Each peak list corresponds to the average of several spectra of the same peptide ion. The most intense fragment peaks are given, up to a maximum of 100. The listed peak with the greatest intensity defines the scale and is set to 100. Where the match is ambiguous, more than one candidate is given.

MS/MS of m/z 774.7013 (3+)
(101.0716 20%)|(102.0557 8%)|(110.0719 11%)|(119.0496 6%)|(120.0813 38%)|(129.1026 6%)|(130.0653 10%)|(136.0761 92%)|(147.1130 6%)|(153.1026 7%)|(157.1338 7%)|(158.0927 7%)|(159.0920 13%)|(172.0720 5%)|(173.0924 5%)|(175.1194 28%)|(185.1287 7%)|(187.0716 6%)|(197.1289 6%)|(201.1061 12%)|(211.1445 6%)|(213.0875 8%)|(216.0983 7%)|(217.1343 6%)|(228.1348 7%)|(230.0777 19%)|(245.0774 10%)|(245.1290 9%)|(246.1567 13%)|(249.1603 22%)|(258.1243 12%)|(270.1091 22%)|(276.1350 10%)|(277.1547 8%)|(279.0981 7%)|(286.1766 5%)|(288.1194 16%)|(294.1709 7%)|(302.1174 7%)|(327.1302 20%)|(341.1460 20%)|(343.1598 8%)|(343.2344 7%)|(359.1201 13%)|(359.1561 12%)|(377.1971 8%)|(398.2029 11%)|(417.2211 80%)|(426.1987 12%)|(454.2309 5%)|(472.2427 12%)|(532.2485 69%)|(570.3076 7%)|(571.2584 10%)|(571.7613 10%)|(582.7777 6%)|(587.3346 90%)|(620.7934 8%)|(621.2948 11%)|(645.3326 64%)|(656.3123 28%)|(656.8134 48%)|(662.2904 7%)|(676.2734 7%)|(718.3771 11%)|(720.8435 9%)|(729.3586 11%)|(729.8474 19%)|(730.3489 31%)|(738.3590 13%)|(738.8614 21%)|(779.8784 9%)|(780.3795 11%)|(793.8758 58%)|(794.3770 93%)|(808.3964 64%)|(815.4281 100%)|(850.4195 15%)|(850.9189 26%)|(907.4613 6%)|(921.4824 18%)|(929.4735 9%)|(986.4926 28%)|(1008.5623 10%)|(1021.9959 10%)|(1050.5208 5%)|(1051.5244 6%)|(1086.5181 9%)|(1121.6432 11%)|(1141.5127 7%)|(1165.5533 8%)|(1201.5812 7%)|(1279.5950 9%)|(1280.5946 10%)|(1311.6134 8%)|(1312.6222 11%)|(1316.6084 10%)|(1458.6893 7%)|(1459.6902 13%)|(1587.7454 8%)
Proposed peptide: ADTALWALYDSQ[Deamidated]GNPMPLMAR (likely, 65%); else ADTALWALYDSQGN[Deamidated]PMPLMAR (long shot, 30%)
These differ only in where the modification sits.
Peak labels, assuming the first: 136.0761 Y immonium, 158.0927 y1-NH3, 159.0920 W immonium, 175.1194 y1, 187.0716 b2, 246.1567 y2, 270.1091 b3-H2O, 286.1766 TAL internal, 288.1194 b3, 294.1709 y5^2+, 341.1460 b4-H2O, 359.1561 b4, 377.1971 y3, 454.2309 b5-H2O, 472.2427 b5, 570.3076 y5-NH3, 587.3346 y5, 718.3771 y6, 729.3586 b7, 815.4281 y7, 929.4735 y8, 986.4926 y9

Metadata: Sample source (organism): Escherichia coli. Fragmentation | HCD.